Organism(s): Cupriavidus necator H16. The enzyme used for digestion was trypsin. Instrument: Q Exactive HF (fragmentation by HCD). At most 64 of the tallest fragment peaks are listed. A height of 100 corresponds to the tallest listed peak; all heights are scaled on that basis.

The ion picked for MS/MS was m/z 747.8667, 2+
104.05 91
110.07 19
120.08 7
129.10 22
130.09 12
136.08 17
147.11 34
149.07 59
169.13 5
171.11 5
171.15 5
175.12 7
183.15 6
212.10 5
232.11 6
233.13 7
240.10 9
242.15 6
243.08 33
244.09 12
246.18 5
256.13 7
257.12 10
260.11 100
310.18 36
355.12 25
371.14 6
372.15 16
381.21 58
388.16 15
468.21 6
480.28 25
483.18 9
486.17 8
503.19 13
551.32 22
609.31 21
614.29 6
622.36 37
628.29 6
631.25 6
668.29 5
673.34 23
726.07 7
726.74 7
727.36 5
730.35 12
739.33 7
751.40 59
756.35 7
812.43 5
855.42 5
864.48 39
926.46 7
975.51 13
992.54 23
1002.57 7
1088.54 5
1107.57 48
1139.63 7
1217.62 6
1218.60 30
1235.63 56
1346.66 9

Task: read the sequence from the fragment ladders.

Precursor: m/z 747.8667; charge: 2+; neutral mass: 1493.719 Da.

y series read C-terminus first; origin at water plus a proton (19.018):
y1 147.11: +128.09 = K
y2 310.18: +163.07 = Y
y3 381.21: +71.03 = A
y4 480.28: +99.07 = V
y5 551.32: +71.04 = A
y6 622.36: +71.04 = A
y7 751.40: +129.04 = E
y8 864.48: +113.08 = L/I
y9 992.54: +128.06 = Q
y10 1107.57: +115.03 = D
y11 1235.63: +128.06 = Q
Between the last y ion and the whole peptide (MH+): 259.10 = a gap (could be C(+57.02) + V, or M + Q, in either order)

b series, N-terminal end first, starting from the mass of a proton (1.007):
b2 260.11: +259.10 = a gap (could be C(+57.02) + V, or M + Q, in either order)
b3 388.16: +128.05 = Q
b4 503.19: +115.03 = D
b5 631.25: +128.06 = Q

These steps get as far as [259.10]QDQLEAAVAYK, leaving the gaps open. Leu and Ile weigh the same, so both are written L.

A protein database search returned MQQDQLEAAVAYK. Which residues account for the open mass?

259.10 = MQ (calculated 259.099)
The peptide's calculated mass is 1493.718 Da.

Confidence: confident
Ions assigned: imm(M) 104.05 | y1-H2O 129.10 | y1-NH3 130.09 | imm(Y) 136.08 | y1 147.11 | internal AV 171.11 | a2 232.11 | internal QL 242.15 | b2-NH3 243.08 | internal QD 244.09 | internal QQ 257.12 | b2 260.11 | y2 310.18 | b3-NH3 371.14 | internal QQD 372.15 | y3 381.21 | b3 388.16 | y4 480.28 | b4-NH3 486.17 | b4 503.19 | y5 551.32 | y11-H2O(2+) 609.31 | y6 622.36 | b5 631.25 | y12-H2O(2+) 673.34 | y7 751.40 | y8 864.48 | y9-NH3 975.51 | y9 992.54 | y10 1107.57 | y11-H2O 1217.62 | y11-NH3 1218.60 | y11 1235.63 | y12-NH3 1346.66